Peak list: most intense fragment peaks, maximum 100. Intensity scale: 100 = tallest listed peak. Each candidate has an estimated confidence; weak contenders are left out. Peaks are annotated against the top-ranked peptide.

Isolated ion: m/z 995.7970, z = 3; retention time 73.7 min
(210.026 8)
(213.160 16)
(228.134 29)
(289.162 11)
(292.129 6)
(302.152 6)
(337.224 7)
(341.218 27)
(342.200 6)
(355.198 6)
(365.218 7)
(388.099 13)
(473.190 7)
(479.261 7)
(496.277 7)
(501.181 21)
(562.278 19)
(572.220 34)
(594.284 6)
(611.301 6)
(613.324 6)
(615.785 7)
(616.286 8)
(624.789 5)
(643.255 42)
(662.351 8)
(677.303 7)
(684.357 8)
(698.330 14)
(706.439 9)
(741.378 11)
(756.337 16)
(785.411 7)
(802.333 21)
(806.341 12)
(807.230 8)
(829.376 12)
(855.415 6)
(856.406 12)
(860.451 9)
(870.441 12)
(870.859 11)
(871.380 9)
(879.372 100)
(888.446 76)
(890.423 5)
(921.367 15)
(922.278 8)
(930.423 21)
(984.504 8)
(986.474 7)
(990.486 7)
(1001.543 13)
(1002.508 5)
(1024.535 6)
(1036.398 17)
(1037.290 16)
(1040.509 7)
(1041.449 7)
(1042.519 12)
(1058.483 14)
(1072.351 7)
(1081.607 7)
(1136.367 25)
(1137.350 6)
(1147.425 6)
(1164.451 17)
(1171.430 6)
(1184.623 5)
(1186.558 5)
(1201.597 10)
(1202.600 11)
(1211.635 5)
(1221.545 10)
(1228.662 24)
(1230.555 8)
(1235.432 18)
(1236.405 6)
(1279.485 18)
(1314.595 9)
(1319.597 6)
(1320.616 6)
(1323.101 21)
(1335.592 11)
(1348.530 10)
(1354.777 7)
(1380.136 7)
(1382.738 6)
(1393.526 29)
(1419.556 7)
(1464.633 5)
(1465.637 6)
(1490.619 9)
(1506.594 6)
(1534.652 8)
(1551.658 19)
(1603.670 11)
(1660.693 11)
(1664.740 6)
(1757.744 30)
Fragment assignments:
y2 +NR 289.162
y4 +C[+57.0215]I 562.278
y5 +D 677.303
y6 +E 806.341
y7 +N[+0.9840] 921.367
y8 +D 1036.398
y9 +Q 1164.451
y10 +D 1279.485
y11 +N 1393.526
y12 +L 1506.594
y13 +P 1603.670
y13^2 802.333
y14 +G 1660.693
y15 +P 1757.744
y15^2 879.372
y23^2 1323.101
b2 +NL 228.134
b3 +L 341.218
b10 1081.607
b11 +F 1228.662
b13 +PG 1382.738
y9-NH3 1147.425
y15-NH3^2 870.859
y23-NH3^2 1314.595
b11-NH3 1211.635
int. GFP 302.152
int. PEK 355.198
int. PGPL 365.218
int. PGPLN 479.261
int. PGPLND 594.284
int. PEKDLT 684.357
Top candidate: NLLPEKDLTGFPGPLNDQDN[+0.9840]EDC[+57.0215]INR
How sure: confident
Formula: C126H197N35O47S | Theoretical neutral mass: 2984.3822 Da | Precursor mass error: -4.4 ppm | Bonds covered: 16 of 25 | Organism: Homo sapiens | Precursor neutral mass: 2984.369 Da | Residues whose order the peaks leave open: N1-L2, P4-G10, C23-I24, N25-R26

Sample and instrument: The sample was obtained from Homo sapiens. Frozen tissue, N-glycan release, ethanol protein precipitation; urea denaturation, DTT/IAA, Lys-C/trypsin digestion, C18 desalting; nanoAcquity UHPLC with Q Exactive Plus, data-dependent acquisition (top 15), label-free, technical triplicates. The sample: material: lung tissue; clinical group: lung adenocarcinoma tumor; method: nanoLC-MS/MS, Q Exactive Plus, data-dependent, label-free. The experiment used HCD for fragmentation.